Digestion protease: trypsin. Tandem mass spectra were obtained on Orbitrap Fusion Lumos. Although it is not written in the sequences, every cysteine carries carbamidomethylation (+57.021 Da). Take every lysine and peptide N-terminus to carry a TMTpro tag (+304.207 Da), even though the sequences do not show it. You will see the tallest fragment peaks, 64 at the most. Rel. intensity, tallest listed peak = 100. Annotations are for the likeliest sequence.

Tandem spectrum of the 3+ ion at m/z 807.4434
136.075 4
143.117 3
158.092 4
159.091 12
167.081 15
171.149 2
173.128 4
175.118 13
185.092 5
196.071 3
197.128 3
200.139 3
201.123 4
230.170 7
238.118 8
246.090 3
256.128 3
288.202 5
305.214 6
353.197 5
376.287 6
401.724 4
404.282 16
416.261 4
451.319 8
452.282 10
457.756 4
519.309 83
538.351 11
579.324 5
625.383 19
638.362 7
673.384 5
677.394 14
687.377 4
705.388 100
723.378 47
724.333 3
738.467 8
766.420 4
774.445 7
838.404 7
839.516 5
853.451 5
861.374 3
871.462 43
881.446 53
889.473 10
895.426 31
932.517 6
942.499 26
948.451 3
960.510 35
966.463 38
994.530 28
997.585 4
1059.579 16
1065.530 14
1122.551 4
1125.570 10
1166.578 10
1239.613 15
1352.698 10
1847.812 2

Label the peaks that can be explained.
y11-NH3(2+) (705.388); b4 (881.446); b5 (994.530); y3 (625.383); b7 (1239.613); imm. W (159.091); y2 (538.351); b8 (1352.698); b1 (452.282); b6 (1125.570); y4 (738.467); y1 (451.319); b2 (638.362); intact tag (305.214); a4 (853.451); y5 (839.516); b3 (766.420); y7 (997.585)

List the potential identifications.
FWQDLMNIAGTTLSSK
Match confidence: 0.99

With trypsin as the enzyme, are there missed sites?
There are none.